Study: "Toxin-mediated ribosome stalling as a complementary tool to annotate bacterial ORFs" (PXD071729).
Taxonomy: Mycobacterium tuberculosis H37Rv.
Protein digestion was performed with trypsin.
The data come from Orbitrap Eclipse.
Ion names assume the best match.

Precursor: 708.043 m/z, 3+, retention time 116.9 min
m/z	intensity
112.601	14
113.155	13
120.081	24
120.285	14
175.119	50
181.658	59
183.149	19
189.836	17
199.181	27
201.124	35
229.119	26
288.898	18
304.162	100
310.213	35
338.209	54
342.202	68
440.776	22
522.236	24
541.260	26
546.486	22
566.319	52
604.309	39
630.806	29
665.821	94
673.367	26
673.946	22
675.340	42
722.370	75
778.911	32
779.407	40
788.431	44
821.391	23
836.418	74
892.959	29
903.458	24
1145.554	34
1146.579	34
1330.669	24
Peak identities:
| m/z | ion |
|---|---|
| 175.119 | y1 |
| 201.124 | int(LD-28) |
| 229.119 | int(LD) |
| 304.162 | y2 |
| 310.213 | a3 |
| 338.209 | b3 |
| 342.202 | int(LLD) |
| 566.319 | b5 |
| 604.309 | y5 |
| 665.821 | y12(2+) |
| 675.340 | y6 |
| 722.370 | y13(2+) |
| 778.911 | y14(2+) |
| 779.407 | y14(2+) M+1 |
| 788.431 | y7 |
| 836.418 | y15(2+) |
| 892.959 | y16(2+) |
| 903.458 | y8 |
| 1145.554 | y10 |
Possible peptides: {"[-17.0265]-QLLLDLLANNQDLAGKDER": "confident, 99%"}
Modifications: cyclisation to pyroglutamate on the N-terminus
From protein: VWA domain-containing protein (Rv2425c, P71923)
Species: Mycobacterium tuberculosis
Residues the ladder does not order: Q1-L3, A8-N9, N10-Q11, G15-D17